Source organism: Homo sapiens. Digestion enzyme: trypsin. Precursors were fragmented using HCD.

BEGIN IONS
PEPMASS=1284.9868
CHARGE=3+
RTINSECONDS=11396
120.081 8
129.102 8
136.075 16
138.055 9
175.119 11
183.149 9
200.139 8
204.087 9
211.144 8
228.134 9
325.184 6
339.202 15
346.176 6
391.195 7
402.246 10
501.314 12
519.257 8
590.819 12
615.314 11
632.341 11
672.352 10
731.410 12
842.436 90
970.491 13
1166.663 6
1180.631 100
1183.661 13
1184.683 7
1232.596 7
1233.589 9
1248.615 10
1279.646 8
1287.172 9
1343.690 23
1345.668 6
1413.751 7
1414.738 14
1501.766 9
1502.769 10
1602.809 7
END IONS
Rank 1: QVYQIVKPLNPNFC(+57.02)FLQC(+57.02)TSAYPLQPEDVNLR via the M+1 peak - 50%; QVYQIVKPLN(+0.98)PNFC(+57.02)FLQC(+57.02)TSAYPLQPEDVNLR - 30%; QVYQIVKPLNPN(+0.98)FC(+57.02)FLQC(+57.02)TSAYPLQPEDVNLR - 5%
From protein: N-acetylneuraminate-9-phosphate synthase (NANS, Q9NR45) | Species: Homo sapiens | Precursor neutral mass: 3851.939 Da (M+1 peak)
Identified fragments (first sequence): F immonium 120.081, Y immonium 136.075, y1 175.119, internal PL-CO 183.149, a2 200.139, internal PL 211.144, b2 228.134, internal PLN 325.184, internal PLQ 339.202, b3 391.195, y3 402.246, y4 501.314, b4 519.257, y10²⁺ 590.819, b5-NH3 615.314, b5 632.341, y11²⁺ 672.352, b6 731.410, y7 842.436, y8 970.491, b10-NH3 1166.663, y10 1180.631, y11 1343.690, y12 1414.738, y13 1501.766, y13+i 1502.769, y14 1602.809